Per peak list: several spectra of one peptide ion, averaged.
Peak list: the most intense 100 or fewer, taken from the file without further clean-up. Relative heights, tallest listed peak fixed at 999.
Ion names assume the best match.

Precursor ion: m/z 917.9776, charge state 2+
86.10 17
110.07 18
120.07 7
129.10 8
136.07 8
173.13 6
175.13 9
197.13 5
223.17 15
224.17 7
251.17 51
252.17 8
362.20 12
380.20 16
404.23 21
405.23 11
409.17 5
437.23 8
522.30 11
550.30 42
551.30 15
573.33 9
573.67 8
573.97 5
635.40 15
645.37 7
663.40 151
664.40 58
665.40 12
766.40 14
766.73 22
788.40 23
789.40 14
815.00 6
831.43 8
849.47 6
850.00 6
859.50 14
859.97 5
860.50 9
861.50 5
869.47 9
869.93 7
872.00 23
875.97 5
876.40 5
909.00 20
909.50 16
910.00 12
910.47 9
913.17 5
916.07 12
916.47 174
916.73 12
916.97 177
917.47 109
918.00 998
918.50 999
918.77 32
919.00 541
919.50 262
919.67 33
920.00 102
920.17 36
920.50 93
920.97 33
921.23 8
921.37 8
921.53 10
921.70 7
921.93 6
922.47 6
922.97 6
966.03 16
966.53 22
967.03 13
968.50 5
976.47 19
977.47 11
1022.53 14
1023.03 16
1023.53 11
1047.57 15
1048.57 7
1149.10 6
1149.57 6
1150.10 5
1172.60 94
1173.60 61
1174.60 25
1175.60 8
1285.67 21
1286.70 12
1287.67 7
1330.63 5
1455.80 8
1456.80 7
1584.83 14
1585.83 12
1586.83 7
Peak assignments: 86.10 [imm(L/I)]; 175.13 [y1+]; 223.17 [a2+]; 251.17 [b2+]; 362.20 [b3-H2O+]; 380.20 [b3+]; 404.23 [y3+]; 409.17 [a4+]; 437.23 [b4+]; 522.30 [a5+]; 550.30 [b5+]; 551.30 [b5+ isotope]; 635.40 [a6+]; 645.37 [b6-H2O+]; 663.40 [b6+]; 664.40 [b6+ isotope]; 788.40 [y7+]; 789.40 [y7+ isotope]; 849.47 [y16++]; 859.50 [b8+]; 909.00 [precursor-H2O++]; 976.47 [y9+]; 977.47 [y9+ isotope]; 1047.57 [b10+]; 1048.57 [b10+ isotope]; 1172.60 [y11+]; 1173.60 [y11+ isotope]; 1285.67 [y12+]; 1286.70 [y12+ isotope]; 1455.80 [y14+]; 1456.80 [y14+ isotope]; 1584.83 [y15+]; 1585.83 [y15+ isotope]
Peptide call: HLEGLLPVGMPTADTQR
Conf.: confident, 99%
Elemental formula: C79H131N23O25S | Calculated mass: 1833.9407 Da | Matched intensity: 16% | Bond coverage: 10 of 16 | Organism: Rattus norvegicus | Order taken from the database: P7-V8, G9-M10, P11-D14, T15-Q16

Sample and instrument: The origin of the sample is Rattus norvegicus. Fragmentation mode: CID. Fragment masses are of low resolution, good to about 0.5 m/z.